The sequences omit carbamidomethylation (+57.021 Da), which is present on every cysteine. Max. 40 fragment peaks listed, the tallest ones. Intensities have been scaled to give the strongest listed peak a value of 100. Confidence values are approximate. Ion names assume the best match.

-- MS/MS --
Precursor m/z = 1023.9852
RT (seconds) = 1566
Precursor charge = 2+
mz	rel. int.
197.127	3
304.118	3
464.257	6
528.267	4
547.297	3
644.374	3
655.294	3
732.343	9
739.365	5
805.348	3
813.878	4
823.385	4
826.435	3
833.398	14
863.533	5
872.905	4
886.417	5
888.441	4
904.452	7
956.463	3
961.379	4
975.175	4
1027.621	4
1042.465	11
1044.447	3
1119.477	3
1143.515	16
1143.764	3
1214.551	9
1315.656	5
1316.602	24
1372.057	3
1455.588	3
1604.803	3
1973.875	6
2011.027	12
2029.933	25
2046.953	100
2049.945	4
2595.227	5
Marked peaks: 739.37 (y6); 1042.47 (y9); 1143.52 (y10); 1214.55 (y11); 304.12 (b3); 732.34 (b7); 833.40 (b8); 823.39 (y7-NH3); 813.88 (y15-H2O++); 886.42 (b9-H2O); 2046.95 (parent)
Putative peptide: STDVSEITATSDTFETNTK
Confidence in the match: very likely, 90%
Mods: none
Calculated mass: 2045.9277 Da
Precursor error: +13.7 ppm
Cleavages seen: 6 of 18
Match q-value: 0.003
Precursor neutral mass: 2045.956 Da
Termini: one end was not made by the enzyme
Order not shown by the fragments: S1-D3, V4-I7, S11-T13, F14-K19

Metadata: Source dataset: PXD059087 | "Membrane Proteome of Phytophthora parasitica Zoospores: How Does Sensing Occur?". Sample: Phytophthora nicotianae. Experimental condition: material: zoospore flagella membrane fraction; time: zoospore stage; medium: V8 liquid medium, then 2% water agar for 7 days, zoospores released in water; extract: membrane-enriched (Mem-PER), SDS-PAGE gel band in-gel tryptic digest. The protein sample was treated with trypsin for digestion. The mass spectrometer used for acquisition was timsTOF Pro.